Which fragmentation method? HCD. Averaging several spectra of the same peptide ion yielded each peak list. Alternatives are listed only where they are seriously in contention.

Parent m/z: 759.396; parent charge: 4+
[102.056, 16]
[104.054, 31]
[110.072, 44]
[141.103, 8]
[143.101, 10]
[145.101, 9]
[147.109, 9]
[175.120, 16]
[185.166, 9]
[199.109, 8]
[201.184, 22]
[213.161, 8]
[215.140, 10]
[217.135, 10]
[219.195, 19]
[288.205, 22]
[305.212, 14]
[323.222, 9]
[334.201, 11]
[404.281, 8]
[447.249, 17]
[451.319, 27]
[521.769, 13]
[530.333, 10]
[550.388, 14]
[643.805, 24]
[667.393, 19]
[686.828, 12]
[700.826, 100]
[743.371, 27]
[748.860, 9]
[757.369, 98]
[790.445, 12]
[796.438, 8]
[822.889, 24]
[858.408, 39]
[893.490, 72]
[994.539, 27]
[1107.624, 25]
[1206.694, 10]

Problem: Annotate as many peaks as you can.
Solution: 102.056 E immonium | 104.054 M immonium | 110.072 H immonium | 175.120 y1 | 185.166 internal-LV-28 | 199.109 internal-TP | 213.161 internal-LV | 215.140 internal-LT | 288.205 y2 | 305.212 intact tag | 334.201 y5^2 | 447.249 y7^2 | 521.769 b6^2 | 530.333 y4 | 643.805 b8^2 | 667.393 y5 | 700.826 b9^2 | 748.860 b10-17^2 | 757.369 b10^2 | 790.445 b4 | 796.438 y6 | 822.889 b11^2 | 858.408 b12^2 | 893.490 y7 | 994.539 y8 | 1107.624 y9 | 1206.694 y10

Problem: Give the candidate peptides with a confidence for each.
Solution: [iTRAQ8plex]-WGLEHDEDNLMALVLTPEHLELR, 0.99

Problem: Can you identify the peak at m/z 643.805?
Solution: The peak at m/z 643.805 comes from b8^2, that is, the first 8 residues (WGLEHDED), charge 2+.

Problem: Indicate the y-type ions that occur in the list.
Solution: y1, y2, y4, y5, y6, y7, y8, y9 and y10.

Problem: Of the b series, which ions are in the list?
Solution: b4, b6, b8, b9, b10, b11 and b12.

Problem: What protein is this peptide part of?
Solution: Ribosomal RNA small subunit methyltransferase J (rsmJ, P68567), residues 23 to 45.